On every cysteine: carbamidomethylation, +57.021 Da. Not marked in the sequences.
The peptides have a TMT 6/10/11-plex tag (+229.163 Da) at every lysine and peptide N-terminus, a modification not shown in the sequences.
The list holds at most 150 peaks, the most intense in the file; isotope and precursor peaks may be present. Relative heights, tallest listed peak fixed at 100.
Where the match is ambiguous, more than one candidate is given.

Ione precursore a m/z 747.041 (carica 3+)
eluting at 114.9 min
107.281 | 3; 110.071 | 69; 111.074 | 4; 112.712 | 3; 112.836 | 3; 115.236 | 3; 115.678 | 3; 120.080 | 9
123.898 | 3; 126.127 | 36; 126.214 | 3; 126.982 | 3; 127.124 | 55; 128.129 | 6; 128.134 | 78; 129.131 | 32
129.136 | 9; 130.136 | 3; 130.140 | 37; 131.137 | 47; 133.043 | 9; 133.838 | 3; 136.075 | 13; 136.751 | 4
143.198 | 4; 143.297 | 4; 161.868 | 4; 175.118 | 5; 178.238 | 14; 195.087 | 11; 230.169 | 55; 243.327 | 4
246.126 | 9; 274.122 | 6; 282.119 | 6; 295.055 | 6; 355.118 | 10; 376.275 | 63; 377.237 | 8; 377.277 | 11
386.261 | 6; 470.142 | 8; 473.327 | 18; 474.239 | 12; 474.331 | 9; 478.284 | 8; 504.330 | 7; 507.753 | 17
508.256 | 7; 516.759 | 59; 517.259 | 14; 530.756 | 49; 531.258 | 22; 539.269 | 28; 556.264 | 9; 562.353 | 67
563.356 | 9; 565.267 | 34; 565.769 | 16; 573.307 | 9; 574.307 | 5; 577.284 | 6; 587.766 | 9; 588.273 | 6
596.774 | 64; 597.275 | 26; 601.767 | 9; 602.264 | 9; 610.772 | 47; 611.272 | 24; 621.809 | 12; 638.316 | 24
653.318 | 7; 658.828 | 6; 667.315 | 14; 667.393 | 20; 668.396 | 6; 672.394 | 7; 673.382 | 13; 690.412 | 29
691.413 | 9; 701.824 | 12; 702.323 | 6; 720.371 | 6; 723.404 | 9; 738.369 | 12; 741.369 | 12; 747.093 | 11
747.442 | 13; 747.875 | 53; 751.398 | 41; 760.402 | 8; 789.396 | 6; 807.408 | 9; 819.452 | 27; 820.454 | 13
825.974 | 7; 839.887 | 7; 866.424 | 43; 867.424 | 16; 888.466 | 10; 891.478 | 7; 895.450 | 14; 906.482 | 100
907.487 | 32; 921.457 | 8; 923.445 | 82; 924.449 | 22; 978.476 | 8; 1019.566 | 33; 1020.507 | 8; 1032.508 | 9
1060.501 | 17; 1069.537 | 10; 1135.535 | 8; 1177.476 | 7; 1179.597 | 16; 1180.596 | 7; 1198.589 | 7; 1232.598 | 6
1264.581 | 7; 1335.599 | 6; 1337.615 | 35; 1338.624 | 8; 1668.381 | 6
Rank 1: FTCLN(+0.98)GHCISEQWK
P(correct): 99%
Modified residues: deamidation on N5 | Bond coverage: 13 of 13 | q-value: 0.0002 | Source protein: EGF-like domain-containing protein (LRP2, A0ABI8A380) | Residues: 2705-2718 | Neutral mass: 2238.101 Da | Residues whose order the peaks leave open: none
Explained peaks:
| m/z | ion |
|---|---|
| 376.275 | y1 +K |
| 562.353 | y2 +W |
| 690.412 | y3 +Q |
| 819.452 | y4 +E |
| 906.482 | y5 +S |
| 1019.566 | y6 +I |
| 1179.597 | y7 +C |
| 658.828 | y8++ +H |
| 377.237 | b1 +F |
| 478.284 | b2 +T |
| 638.316 | b3 +C |
| 751.398 | b4 +L |
| 866.424 | b5 +N(+0.98) |
| 923.445 | b6 +G |
| 1060.501 | b7 +H |
| 530.756 | b7++ |
| 610.772 | b8++ +C |
| 667.315 | b9++ +I |
| 673.382 | y3-NH3 |
| 888.466 | y5-H2O |
| 601.767 | b8-H2O++ |
| 701.824 | b10-H2O++ |
| 723.404 | a4 |
| 895.450 | a6 |
| 1032.508 | a7 |
| 195.087 | internal GH |
| 246.126 | internal CL-CO |
| 274.122 | internal CL |
| 355.118 | internal GHC |
| 470.142 | internal N(+0.98)GHC |
| 110.071 | imm(H) |
| 120.080 | imm(F) |
| 133.043 | imm(C(cam)) |
| 230.169 | intact tag |
| 126.127 | reporter |
| 127.124 | reporter |
| 128.129 | reporter |
| 128.134 | reporter |
| 129.131 | reporter |
| 129.136 | reporter |
| 130.136 | reporter |
| 130.140 | reporter |
| 131.137 | reporter |
| 111.074 | imm(H) iso1 |
| 377.277 | y1 iso1 |
| 531.258 | b7++ iso1 |
| 563.356 | y2 iso1 |
| 602.264 | b8-H2O++ iso1 |
| 611.272 | b8++ iso1 |
| 691.413 | y3 iso1 |
| 702.323 | b10-H2O++ iso1 |
| 820.454 | y4 iso1 |
| 867.424 | b5 iso1 |
| 907.487 | y5 iso1 |
| 924.449 | b6 iso1 |
| 1180.596 | y7 iso1 |

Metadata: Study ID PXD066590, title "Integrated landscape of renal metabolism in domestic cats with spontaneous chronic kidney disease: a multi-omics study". The sample originates from Felis catus. Sample details: material: kidney cortex. The peptides result from digestion with trypsin. The instrument used was Orbitrap Fusion Lumos.